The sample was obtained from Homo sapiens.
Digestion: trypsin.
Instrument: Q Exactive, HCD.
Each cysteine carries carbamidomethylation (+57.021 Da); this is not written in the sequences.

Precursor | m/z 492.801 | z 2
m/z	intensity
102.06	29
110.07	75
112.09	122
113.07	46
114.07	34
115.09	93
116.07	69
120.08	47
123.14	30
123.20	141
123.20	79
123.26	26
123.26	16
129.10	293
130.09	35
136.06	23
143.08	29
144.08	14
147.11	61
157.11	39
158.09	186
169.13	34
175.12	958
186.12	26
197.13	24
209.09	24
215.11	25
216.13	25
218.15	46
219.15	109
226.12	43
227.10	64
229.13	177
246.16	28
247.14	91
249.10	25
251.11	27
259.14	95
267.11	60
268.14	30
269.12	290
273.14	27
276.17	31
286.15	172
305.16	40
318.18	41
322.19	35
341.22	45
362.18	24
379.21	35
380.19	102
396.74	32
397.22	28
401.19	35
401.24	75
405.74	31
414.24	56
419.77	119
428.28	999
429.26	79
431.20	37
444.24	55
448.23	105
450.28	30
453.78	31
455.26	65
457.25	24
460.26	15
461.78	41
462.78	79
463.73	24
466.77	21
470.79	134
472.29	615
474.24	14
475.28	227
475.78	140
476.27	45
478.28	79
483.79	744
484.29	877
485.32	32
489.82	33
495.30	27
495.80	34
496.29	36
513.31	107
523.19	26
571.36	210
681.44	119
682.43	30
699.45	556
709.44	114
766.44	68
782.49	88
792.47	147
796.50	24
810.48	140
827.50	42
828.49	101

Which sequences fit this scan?
* ERKVPVTR (99%)

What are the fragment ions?
175.12 y1
276.17 y2
472.29 y4
571.36 y5
699.45 y6
428.28 y7^2+
286.15 b2
414.24 b3
513.31 b4
709.44 b6
810.48 b7
405.74 b7^2+
157.11 y1-H2O
158.09 y1-NH3
259.14 y2-NH3
455.26 y4-NH3
681.44 y6-H2O
341.22 y6-H2O^2+
419.77 y7-NH3^2+
268.14 b2-H2O
269.12 b2-NH3
397.22 b3-NH3
495.30 b4-H2O
496.29 b4-NH3
792.47 b7-H2O
396.74 b7-H2O^2+
102.06 a1
485.32 a4
782.49 a7
483.79 precursor-H2O^2+
484.29 precursor-NH3^2+
169.13 int(VP-CO)
197.13 int(VP)
112.09 imm R-NH3

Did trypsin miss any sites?
2, on the C-terminal side of R2 and K3.

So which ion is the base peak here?
m/z 428.28 represents y7^2+, namely the last 7 residues (RKVPVTR), charge 2+.

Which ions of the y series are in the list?
y1, y2, y4, y5, y6 and y7.

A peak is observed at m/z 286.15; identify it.
m/z 286.15 is assigned as b2, that is, the first 2 residues (ER), charge 1+.